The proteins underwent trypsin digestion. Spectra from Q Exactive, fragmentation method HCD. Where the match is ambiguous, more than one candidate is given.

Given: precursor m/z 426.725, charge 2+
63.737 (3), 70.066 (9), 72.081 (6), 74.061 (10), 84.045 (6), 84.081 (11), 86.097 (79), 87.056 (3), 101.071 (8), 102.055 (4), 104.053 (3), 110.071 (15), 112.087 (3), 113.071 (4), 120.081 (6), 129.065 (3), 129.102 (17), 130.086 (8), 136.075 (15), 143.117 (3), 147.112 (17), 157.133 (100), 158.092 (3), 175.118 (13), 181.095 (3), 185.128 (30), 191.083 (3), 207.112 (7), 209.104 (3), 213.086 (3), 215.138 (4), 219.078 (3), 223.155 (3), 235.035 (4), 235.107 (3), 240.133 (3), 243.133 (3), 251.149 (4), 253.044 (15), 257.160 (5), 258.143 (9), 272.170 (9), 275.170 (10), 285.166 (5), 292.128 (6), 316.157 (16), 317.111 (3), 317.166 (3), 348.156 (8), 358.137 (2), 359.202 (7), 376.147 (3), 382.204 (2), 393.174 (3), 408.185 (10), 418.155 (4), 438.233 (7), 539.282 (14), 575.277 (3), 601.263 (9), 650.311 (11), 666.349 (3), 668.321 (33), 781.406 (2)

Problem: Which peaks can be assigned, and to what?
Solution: y1 +K = 147.112; y2 +Q = 275.170; y3 +Y = 438.233; y4 +T = 539.282; y5 +E = 668.321; y6 +L = 781.406; b2 +AL = 185.128; y1-H2O = 129.102; y1-NH3 = 130.086; y2-H2O = 257.160; y2-NH3 = 258.143; y5-H2O = 650.311; y6-H2O^2 = 382.204; a2 = 157.133; LE-CO internal = 215.138; LE internal = 243.133; YQ internal = 292.128; TYQ internal = 393.174; imm T = 74.061; imm E-H2O = 84.045; imm K-NH3 = 84.081; imm L/I = 86.097; imm Q = 101.071; imm E = 102.055; imm Y = 136.075

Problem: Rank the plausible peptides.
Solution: ALETYQK (0.99)

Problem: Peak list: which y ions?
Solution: y1, y2, y3, y4, y5 and y6.

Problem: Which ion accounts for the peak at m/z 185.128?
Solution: mz=185.128; ion=b2; description=the first 2 residues (AL), charge 1+

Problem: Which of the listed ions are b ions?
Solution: b2.